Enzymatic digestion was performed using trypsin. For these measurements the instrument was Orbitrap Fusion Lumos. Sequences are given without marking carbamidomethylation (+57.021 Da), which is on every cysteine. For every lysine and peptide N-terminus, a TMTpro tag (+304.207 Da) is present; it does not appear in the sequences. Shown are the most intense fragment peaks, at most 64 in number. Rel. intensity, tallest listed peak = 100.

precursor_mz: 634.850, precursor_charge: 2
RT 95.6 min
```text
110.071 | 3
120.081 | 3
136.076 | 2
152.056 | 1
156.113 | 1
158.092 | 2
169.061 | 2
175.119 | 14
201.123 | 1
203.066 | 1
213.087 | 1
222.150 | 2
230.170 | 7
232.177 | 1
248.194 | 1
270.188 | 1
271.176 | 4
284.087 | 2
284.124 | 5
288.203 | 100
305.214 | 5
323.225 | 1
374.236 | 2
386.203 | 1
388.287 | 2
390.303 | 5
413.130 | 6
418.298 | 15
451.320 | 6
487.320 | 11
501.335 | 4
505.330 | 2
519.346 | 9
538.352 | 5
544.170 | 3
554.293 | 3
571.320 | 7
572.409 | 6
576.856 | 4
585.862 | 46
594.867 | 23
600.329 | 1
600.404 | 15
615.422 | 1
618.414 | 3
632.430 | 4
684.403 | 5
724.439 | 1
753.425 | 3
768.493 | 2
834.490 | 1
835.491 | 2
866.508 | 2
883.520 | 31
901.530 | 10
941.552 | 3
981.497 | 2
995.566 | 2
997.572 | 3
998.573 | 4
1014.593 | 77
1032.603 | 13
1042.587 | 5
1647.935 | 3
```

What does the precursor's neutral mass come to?
It is 1267.685 Da, since (m/z − 1.00728) × 2 gives that value.

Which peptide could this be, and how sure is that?
1. LS[Phospho]LPADIR (99%)

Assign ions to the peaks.
- 158.092: y1-NH3
- 175.119: y1
- 271.176: y2-NH3
- 284.124: internal PAD
- 288.203: y2
- 305.214: cleaved tag
- 386.203: y3-NH3
- 390.303: a1
- 418.298: b1
- 487.320: b2-H3PO4
- 554.293: y5-NH3
- 571.320: y5
- 585.862: p-H3PO4++
- 600.404: b3-H3PO4
- 684.403: y6
- 753.425: y7-H3PO4
- 768.493: b5-H3PO4
- 883.520: b6-H3PO4
- 981.497: b6